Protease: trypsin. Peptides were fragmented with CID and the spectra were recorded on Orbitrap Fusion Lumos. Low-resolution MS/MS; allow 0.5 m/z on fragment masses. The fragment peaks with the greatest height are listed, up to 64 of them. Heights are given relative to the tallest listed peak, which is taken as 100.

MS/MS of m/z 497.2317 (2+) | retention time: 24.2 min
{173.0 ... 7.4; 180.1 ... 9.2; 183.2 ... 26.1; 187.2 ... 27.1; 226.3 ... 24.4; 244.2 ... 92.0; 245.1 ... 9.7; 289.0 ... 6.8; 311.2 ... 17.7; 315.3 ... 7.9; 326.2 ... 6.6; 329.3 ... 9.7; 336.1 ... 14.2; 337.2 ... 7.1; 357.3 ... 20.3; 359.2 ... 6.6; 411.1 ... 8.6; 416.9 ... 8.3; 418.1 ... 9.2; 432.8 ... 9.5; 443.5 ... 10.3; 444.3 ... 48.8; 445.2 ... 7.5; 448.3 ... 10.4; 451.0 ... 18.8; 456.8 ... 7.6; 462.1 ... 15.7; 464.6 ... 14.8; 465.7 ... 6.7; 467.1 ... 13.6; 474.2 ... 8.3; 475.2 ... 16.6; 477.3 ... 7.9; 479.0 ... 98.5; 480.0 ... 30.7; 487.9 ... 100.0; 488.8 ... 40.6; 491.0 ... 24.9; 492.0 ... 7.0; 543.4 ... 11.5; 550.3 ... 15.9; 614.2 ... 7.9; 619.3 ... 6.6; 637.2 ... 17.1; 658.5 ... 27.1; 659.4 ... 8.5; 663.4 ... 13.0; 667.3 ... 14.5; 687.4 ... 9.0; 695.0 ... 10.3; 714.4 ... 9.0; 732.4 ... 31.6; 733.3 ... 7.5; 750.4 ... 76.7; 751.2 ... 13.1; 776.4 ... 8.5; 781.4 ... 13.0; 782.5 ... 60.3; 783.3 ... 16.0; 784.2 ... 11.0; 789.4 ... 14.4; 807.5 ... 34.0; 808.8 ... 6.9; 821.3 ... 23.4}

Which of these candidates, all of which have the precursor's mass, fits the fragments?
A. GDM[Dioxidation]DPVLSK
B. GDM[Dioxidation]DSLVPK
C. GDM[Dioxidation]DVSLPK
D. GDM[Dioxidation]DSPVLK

Answer: C
Matched b and y fragment ions: 8 for A, 11 for B, 14 for C and 10 for D.

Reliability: fairly confident, 90%
Assignments: 244.2 is y2; 357.3 is y3; 444.3 is y4; 543.4 is y5; 658.5 is y6; 821.3 is y7; 173.0 is b2; 336.1 is b3; 550.3 is b5; 637.2 is b6; 750.4 is b7; 619.3 is b6-18; 487.9 is parent-18^2; 445.2 is y4+i; 659.4 is y6+i; 751.2 is b7+i